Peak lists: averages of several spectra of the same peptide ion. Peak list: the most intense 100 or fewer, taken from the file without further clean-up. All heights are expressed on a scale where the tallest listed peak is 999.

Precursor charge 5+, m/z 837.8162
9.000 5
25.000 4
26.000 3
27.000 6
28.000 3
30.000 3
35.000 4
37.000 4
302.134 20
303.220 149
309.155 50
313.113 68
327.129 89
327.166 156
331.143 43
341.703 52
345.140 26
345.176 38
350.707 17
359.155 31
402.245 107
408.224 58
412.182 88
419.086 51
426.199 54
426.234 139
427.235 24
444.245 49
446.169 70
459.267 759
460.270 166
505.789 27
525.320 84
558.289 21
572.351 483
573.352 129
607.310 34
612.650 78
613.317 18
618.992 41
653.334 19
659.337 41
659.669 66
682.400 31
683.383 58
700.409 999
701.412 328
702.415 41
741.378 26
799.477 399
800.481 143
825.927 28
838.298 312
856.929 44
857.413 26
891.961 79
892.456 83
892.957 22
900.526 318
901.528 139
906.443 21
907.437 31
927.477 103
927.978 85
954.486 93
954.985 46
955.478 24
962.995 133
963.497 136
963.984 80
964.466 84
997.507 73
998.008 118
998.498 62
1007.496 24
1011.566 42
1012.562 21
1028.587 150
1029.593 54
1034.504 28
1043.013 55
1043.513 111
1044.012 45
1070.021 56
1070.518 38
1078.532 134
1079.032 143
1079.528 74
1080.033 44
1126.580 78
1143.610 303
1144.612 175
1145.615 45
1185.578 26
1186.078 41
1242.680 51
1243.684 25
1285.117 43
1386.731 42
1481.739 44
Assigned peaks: 302.13 = b3, 327.13 = internal-DQT-H2O, 331.14 = internal-C[Carbamidomethyl]AV, 345.14 = internal-DQT, 350.71 = y6^2, 359.16 = internal-GSVD, 402.25 = y3, 427.24 = internal-QLGQ, 446.17 = internal-C[Carbamidomethyl]AVD, 459.27 = y4, 460.27 = y4 iso1, 505.79 = y9-H2O^2, 572.35 = y5, 573.35 = y5 iso1, 683.38 = y6-NH3, 700.41 = y6, 701.41 = y6 iso1, 702.42 = y6 iso2, 799.48 = y7, 800.48 = y7 iso1, 900.53 = y8, 901.53 = y8 iso1, 964.47 = b19^2, 1011.57 = y9-NH3, 1012.56 = y9-NH3 iso1, 1028.59 = y9, 1029.59 = y9 iso1, 1126.58 = y10-NH3, 1143.61 = y10, 1144.61 = y10 iso1, 1145.62 = y10 iso2, 1242.68 = y11, 1243.68 = y11 iso1, 1386.73 = y13
Top hit: AETTPTTVN[Deamidated]GGTVHFKGEVVNAAC[Carbamidomethyl]AVDAGSVDQTVQLGQVR - more likely than not, 70%; or AETTPTTVNGGTVHFKGEVVN[Deamidated]AAC[Carbamidomethyl]AVDAGSVDQTVQLGQVR - less likely, 20%
The site of the modification is ambiguous.

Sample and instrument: Sample from Escherichia coli. MS2 fragmentation method: HCD.